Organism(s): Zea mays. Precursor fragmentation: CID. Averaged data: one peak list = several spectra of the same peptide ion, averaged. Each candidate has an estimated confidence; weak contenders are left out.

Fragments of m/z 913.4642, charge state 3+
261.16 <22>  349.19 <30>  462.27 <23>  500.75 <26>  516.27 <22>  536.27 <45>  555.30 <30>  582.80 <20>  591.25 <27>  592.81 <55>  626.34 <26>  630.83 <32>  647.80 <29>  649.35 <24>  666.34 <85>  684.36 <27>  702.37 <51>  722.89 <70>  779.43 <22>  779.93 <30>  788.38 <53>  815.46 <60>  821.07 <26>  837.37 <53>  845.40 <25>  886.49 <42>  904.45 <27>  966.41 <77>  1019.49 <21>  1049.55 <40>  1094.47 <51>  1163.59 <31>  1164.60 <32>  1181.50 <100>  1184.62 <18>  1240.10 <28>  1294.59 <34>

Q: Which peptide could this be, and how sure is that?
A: LFPASSVIAYNPALLSQEDEMLMAK
Confidence: very strong

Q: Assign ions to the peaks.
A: 349.19 (y(3)); 462.27 (y(4)); 837.37 (y(7)); 966.41 (y(8)); 1094.47 (y(9)); 1181.50 (y(10)); 591.25 (y(10)(2+)); 1294.59 (y(11)); 647.80 (y(11)(2+)); 788.38 (y(14)(2+)); 845.40 (y(15)(2+)); 261.16 (b(2)); 516.27 (b(5)); 702.37 (b(7)); 815.46 (b(8)); 886.49 (b(9)); 1049.55 (b(10)); 1163.59 (b(11)); 684.36 (b(7)-H2O); 555.30 (internal PASSVI); 1164.60 (b(11) isotope)